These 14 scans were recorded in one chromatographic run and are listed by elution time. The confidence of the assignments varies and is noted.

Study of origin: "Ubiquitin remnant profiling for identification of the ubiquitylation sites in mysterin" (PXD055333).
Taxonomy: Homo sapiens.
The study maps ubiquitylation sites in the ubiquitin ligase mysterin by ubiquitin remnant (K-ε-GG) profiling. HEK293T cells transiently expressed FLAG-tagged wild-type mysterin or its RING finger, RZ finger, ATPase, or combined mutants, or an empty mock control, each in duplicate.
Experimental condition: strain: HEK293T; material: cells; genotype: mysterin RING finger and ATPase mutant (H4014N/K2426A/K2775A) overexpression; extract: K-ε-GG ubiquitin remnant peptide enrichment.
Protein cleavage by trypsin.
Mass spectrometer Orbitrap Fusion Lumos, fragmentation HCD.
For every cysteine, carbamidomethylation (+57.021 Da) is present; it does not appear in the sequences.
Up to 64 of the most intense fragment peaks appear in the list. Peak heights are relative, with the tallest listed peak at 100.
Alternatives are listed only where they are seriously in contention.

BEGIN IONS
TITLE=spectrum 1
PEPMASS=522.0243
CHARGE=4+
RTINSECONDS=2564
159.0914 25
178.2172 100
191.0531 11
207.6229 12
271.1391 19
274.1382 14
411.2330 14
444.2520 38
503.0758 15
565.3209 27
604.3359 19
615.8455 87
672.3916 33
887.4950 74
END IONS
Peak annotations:
615.85 y8^2
887.50 y6
444.25 y6^2
672.39 y9^2
565.32 y7^2
159.09 W immonium
Call: NPDTQWITK[GG]PVHK[GG]HR, 0.40; else other, 0.60

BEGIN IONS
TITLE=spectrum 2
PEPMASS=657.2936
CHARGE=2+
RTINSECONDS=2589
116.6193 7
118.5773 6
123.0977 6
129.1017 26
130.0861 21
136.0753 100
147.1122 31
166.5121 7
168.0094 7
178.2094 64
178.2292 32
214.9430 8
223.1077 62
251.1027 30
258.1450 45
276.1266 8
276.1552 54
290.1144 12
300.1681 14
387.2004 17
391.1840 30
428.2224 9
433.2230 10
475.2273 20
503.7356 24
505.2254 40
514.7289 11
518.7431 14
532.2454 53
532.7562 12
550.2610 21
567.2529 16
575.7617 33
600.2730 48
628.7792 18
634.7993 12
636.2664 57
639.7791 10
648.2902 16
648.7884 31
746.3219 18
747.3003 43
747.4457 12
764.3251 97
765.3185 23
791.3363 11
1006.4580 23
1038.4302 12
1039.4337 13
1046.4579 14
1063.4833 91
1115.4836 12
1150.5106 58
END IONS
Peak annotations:
136.08 Y immonium
764.33 y6
1063.48 y8
223.11 a2
1150.51 y9
636.27 y5
276.16 y2
532.25 y8^2
258.15 y2-18
747.30 y6-17
505.23 y4
575.76 y9^2
147.11 y1
251.10 b2
391.18 y3
129.10 y1-18
503.74 y7^2
1006.46 y7
130.09 y1-17
550.26 b4
387.20 int. SGK[GG]
567.25 y9-17^2
648.29 precursor-18^2
300.17 int. GK[GG]
1046.46 y8-17
1039.43 b8+i
1038.43 b8
290.11 b3-18
428.22 int. GK[GG]Q
Call: YSGK[GG]QMNDEK, 0.99
Elemental formula: C53H84N16O21S; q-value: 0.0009; Taxon: Homo sapiens

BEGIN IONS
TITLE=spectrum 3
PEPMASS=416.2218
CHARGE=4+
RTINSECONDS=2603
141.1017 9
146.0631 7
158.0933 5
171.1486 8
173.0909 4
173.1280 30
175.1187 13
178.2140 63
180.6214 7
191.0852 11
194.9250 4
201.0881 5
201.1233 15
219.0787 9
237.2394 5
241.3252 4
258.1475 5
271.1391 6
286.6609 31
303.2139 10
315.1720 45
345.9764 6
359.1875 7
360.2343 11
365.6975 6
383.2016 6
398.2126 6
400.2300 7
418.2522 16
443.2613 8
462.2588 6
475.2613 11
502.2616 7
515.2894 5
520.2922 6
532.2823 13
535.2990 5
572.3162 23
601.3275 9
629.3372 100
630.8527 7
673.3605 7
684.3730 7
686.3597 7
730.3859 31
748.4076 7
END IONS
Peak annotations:
629.34 y4
315.17 y4^2
730.39 y5
175.12 y1
532.28 y3
191.09 a2
219.08 b2
443.26 int. SLK[GG]
400.23 y2-17
502.26 int. K[GG]GTT
365.70 y5^2
158.09 y1-17
Call: MSLK[GG]GTTVTPDK[GG]R, 0.40; else other, 0.60

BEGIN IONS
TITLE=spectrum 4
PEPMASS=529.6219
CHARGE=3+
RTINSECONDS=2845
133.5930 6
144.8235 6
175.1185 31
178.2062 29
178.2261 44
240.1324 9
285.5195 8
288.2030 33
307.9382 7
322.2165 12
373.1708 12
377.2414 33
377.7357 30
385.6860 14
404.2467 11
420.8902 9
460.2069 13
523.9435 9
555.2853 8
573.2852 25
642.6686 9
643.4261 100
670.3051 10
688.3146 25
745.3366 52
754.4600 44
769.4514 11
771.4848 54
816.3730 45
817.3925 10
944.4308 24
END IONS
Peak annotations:
643.43 y4
771.48 y5
816.37 b8
754.46 y5-17
288.20 y2
175.12 y1
377.74 y5-17^2
944.43 b9
322.22 y4^2
523.94 precursor-17^3
Call: EVESNGSLQK[GG]LIR, 0.70; else other, 0.30

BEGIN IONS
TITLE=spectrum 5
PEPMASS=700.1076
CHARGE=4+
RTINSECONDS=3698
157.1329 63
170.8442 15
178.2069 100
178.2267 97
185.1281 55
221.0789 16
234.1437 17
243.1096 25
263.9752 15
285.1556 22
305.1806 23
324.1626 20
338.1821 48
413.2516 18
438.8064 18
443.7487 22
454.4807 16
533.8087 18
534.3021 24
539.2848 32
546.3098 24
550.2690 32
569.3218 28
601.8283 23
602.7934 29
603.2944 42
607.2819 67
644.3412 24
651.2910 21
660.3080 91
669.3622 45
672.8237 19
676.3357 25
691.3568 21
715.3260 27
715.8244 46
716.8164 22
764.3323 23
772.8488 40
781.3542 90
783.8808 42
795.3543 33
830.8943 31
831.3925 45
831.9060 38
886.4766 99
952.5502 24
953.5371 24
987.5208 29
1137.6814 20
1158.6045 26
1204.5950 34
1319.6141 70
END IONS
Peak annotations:
886.48 y8
660.31 y12^2
781.35 y14^2
1319.61 y12
157.13 a2
185.13 b2
715.82 y13-17^2
831.39 y15^2+i
603.29 y11^2+i
772.85 y14-17^2
1204.60 y11
539.28 y5
830.89 y15^2
602.79 y11^2
987.52 y9
569.32 b11^2
715.33 y13-18^2
243.11 int. NQ
676.34 y6
952.55 b9
305.18 y3
285.16 int. VNA
443.75 y8^2
651.29 y12-18^2
533.81 b10^2
413.25 int. LGK[GG]
234.14 y2
Call: ALLGK[GG]GAQVNAVNQN[Deamidated]GCTPLHYAASK, 0.90
Elemental formula: C119H193N37O39S; Taxon: Homo sapiens

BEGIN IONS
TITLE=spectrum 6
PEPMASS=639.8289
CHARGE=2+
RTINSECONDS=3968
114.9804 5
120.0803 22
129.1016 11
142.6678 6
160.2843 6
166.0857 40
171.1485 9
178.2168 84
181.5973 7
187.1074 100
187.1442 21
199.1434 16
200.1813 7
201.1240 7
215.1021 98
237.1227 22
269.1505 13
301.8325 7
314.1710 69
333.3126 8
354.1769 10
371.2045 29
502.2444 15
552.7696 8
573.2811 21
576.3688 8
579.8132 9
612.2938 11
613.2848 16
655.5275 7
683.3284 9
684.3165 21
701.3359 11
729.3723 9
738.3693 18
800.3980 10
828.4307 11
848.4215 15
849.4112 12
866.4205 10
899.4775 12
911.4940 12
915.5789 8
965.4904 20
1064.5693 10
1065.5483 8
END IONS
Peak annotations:
187.11 a2
215.10 b2
314.17 b3
166.09 y1
371.20 int. QK[GG]
237.12 y2
120.08 F immonium
573.28 int. K[GG]QMA
965.49 y7
738.37 y5
199.14 int. VV
502.24 int. K[GG]QM
911.49 b7
1064.57 y8
866.42 y6
171.15 int. VV-28
Call: DVVVQK[GG]QMAF, 0.99
Elemental formula: C56H91N15O17S; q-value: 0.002; Taxon: Homo sapiens

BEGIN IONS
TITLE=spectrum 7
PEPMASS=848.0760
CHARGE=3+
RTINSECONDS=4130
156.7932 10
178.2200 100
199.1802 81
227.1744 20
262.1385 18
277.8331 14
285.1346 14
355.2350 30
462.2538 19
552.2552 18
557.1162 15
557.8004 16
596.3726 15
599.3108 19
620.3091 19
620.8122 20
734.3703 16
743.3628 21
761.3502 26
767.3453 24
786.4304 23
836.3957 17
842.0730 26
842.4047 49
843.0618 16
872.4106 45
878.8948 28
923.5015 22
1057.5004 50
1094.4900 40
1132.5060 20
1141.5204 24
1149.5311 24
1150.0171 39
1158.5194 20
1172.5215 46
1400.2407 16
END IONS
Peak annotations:
199.18 a2
1057.50 y10
842.40 precursor-17^3
1172.52 y11
872.41 y8
1094.49 y19^2
1150.02 y20-17^2
355.24 b3
878.89 y16^2
842.07 precursor-18^3
1149.53 y20-18^2
786.43 b6
743.36 b12^2
227.17 b2
1158.52 y20^2
620.81 b10-18^2+i
620.31 b10-18^2
599.31 y5
462.25 y4
262.14 y2
734.37 b12-18^2
285.13 int. FH
Call: LIQFHFHW[Trp->Kynurenin]GSLDGQGSEHTVDK, 0.35; else other, 0.65

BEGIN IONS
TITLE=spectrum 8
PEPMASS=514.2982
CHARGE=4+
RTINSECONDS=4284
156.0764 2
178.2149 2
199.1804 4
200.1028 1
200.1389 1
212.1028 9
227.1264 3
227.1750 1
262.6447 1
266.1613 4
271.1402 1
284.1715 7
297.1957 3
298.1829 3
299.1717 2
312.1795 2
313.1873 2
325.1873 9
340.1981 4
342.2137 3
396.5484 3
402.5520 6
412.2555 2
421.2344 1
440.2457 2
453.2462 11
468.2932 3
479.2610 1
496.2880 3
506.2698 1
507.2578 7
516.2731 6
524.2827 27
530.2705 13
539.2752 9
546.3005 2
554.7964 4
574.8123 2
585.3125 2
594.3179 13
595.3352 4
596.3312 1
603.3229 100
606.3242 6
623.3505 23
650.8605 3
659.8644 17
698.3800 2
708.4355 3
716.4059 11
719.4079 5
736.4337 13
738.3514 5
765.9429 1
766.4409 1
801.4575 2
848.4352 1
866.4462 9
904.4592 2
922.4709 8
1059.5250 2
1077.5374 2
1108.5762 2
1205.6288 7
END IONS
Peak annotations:
623.35 y5
736.43 y6
325.19 b2-17
606.32 y5-17
719.41 y6-17
650.86 b11-17^2
342.21 b2
312.18 y5^2
848.44 y7-17
Call: K[GG]VSVYLLTGLELYQKGK isolated at M+1, 0.40; else other, 0.60

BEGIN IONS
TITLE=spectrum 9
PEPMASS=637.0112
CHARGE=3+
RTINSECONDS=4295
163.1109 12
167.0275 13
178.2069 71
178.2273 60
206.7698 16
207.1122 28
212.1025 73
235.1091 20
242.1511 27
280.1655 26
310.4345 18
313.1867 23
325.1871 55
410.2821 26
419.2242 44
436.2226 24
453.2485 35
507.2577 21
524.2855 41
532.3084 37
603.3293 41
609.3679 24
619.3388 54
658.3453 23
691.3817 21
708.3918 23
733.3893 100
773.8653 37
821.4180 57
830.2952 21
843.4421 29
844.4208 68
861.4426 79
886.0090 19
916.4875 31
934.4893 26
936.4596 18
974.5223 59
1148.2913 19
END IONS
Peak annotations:
733.39 y8
861.44 y9
844.42 y9-17
974.52 y10
821.42 b6
619.34 y7
419.22 y5
524.29 b8^2
532.31 y6
916.49 b7-18
843.44 y9-18
242.15 int. LQ
934.49 b7
658.35 b5
Call: NSK[GG]LTYLLQNSLGGSAK isolated at M+1, 0.99
Elemental formula: C82H138N24O28; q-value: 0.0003; Taxon: Homo sapiens

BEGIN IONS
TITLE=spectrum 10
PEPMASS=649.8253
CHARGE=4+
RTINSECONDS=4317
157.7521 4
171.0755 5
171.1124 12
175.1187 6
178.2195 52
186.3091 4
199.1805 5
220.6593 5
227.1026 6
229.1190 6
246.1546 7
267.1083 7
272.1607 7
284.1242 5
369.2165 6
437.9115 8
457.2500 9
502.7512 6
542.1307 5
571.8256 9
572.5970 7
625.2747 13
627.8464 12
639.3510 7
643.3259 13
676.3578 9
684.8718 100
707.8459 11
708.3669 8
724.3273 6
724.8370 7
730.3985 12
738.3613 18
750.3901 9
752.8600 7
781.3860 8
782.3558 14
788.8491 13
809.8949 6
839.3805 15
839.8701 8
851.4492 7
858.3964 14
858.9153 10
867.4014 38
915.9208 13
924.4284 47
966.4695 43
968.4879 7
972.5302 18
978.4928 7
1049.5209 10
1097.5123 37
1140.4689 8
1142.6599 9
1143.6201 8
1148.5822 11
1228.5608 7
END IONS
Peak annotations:
684.87 y10^2
966.47 b9
1097.51 b10
738.36 b7
972.53 y6
625.27 b6
730.40 y5
571.83 y8^2
1142.66 y8
750.39 y11^2
676.36 y10-17^2
1228.56 b11
851.45 b8
246.15 y2
639.35 int. PEGIK[GG]
175.12 y1
284.12 int. PEG
Call: AAVMHDILDMMPEGIK[GG]QNK[GG]AR, 0.90
Elemental formula: C108H182N34O34S3; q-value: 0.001; Taxon: Homo sapiens

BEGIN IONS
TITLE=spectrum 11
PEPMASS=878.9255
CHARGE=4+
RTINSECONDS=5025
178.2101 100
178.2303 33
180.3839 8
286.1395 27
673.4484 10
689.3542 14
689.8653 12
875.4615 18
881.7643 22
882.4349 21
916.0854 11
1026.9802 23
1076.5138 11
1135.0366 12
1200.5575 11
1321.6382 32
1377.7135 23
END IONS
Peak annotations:
1321.64 y20^2
286.14 b3
1377.71 y11
875.46 y8
689.35 y11^2
1135.04 y17^2
1076.51 y25^3
Call: DGLLENQTPEFFQDVCK[GG]PK[GG]YSGTLNLDR, 0.25; else other, 0.75

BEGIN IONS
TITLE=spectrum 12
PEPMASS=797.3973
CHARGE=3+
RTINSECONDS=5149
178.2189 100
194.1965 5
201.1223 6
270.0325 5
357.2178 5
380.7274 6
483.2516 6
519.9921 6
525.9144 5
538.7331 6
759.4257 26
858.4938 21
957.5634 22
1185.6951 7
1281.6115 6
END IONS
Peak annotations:
759.43 y7
957.56 y9
858.49 y8
538.73 b9^2
357.22 y3-18
Call: N[Deamidated]GEK[GG]M[Oxidation]SINAEEVVVGDLVEVK, 0.75; else NGEK[GG]M[Oxidation]SIN[Deamidated]AEEVVVGDLVEVK, 0.15
Taxon: Homo sapiens

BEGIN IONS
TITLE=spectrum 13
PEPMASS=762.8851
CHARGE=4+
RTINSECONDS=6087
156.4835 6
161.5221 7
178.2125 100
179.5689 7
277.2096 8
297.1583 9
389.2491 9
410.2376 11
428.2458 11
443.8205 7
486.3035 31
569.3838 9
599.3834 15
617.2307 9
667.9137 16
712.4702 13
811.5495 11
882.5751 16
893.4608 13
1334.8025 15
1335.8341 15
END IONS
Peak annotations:
486.30 y3
599.38 y4
712.47 y5
389.25 y2
Call: AEGERQPPPDSSEEAPPATQNFIIPK[GG]K isolated at M+1, 0.50; else AEGERQPPPDSSEEAPPATQNFIIPKK[GG] isolated at M+1, 0.10; else other, 0.40
The peaks do not settle the modification site.

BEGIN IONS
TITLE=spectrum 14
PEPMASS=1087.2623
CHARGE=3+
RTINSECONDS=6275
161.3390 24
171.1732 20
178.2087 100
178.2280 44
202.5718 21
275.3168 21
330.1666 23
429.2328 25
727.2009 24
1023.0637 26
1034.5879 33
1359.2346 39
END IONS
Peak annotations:
1359.23 y24^2
1023.06 y18^2
429.23 b4
330.17 b3
Call: ESLVLPIYEGIPVLNCWGALPLGGK[GG]ALHK isolated at M+1, 0.50; else ESLVLPIYEGIPVLNCWGALPLGGKALHK[GG] isolated at M+1, 0.10; else other, 0.40
The peaks do not settle the modification site.